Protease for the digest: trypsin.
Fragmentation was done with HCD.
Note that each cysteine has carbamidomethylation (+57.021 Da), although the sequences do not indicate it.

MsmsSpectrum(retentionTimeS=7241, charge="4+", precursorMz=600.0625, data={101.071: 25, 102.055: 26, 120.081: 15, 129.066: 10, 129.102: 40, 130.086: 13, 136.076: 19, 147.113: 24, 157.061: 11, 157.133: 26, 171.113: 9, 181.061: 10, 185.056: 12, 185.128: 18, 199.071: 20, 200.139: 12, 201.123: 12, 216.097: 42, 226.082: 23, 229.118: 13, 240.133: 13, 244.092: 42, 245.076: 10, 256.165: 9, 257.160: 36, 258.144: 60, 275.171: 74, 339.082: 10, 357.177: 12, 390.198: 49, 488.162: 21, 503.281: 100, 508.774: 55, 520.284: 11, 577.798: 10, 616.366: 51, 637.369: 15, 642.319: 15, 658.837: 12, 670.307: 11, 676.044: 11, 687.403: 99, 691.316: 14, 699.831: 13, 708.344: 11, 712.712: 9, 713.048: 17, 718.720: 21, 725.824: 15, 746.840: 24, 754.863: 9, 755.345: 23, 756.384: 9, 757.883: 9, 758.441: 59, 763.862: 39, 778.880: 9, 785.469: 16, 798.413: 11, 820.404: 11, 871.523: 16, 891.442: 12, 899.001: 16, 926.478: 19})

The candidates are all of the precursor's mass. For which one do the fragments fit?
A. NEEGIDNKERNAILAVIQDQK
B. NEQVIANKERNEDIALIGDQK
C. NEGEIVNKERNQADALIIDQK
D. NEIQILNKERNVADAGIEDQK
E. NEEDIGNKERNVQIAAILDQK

Best fit: E
The b and y ion matches total 5 for A, 6 for B, 9 for C, 6 for D and 17 for E.

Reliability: 0.99
Ion assignments: [(101.071, "imm Q"), (102.055, "imm E"), (129.102, "y1-H2O"), (130.086, "y1-NH3"), (147.113, "y1"), (157.133, "int. IA-CO"), (171.113, "int. IG"), (185.128, "int. IA"), (201.123, "int. DI-CO"), (216.097, "a2"), (226.082, "b2-H2O"), (229.118, "int. DI"), (244.092, "b2"), (245.076, "int. ED"), (256.165, "int. IAA"), (257.160, "y2-H2O"), (258.144, "y2-NH3"), (275.171, "y2"), (357.177, "int. LDQ"), (390.198, "y3"), (488.162, "b4"), (503.281, "y4"), (616.366, "y5"), (637.369, "y17+++"), (687.403, "y6"), (691.316, "b12-NH3++"), (699.831, "b12++"), (718.720, "y19+++"), (754.863, "b13-H2O++"), (755.345, "b13-NH3++"), (758.441, "y7"), (763.862, "b13++"), (820.404, "b14++"), (871.523, "y8"), (891.442, "b16++"), (899.001, "y16++")]